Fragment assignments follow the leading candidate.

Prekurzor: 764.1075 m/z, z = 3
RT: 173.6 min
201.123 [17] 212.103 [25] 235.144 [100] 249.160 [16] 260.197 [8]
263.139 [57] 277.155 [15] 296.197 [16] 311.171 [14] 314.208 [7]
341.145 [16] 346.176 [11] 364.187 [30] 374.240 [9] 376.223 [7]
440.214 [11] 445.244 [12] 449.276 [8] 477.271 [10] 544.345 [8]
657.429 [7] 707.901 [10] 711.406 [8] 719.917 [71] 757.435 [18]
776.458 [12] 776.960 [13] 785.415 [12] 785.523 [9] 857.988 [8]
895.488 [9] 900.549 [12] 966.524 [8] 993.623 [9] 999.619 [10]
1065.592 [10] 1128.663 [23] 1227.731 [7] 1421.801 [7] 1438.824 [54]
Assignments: y2 (260.20), y3 (374.24), y5 (544.35), y6 (657.43), y7 (785.52), y8 (900.55), y9 (999.62), y10 (1128.66), y11 (1227.73), y13 (1438.82), y13(2+) (719.92), y14(2+) (776.46), y15(2+) (857.99), b2 (263.14), b3 (376.22), y13-17 (1421.80), y13-17(2+) (711.41), b4-18 (445.24), a2 (235.14), internal LS (201.12), internal PN (212.10), internal LY-28 (249.16), internal LY (277.16), internal LSL-18 (296.20), internal PNV (311.17), internal LSL (314.21), internal SLY-18 (346.18), internal SLY (364.19), internal PNVE (440.21), internal LSLY (477.27), y14(2+) M+1 (776.96)
Sequence: YVLSLYLPNVEVDKLAVNIK
ID confidence: 0.99
Molecular formula: C108H176N24O30
Monoisotopic mass: 2289.2984 Da
Precursor error: +1.0 ppm
Backbone bonds with an ion: 14 of 19
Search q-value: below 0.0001
Taxon: Chlorobaculum tepidum
Neutral mass: 2289.301 Da

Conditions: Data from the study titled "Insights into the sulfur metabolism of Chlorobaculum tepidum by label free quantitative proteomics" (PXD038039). Organism: Chlorobaculum tepidum TLS. Sample conditions: material: whole cell lysate; time: 20 hours post incubation. Peptides were produced with trypsin as the protease. Method used for fragmentation: HCD.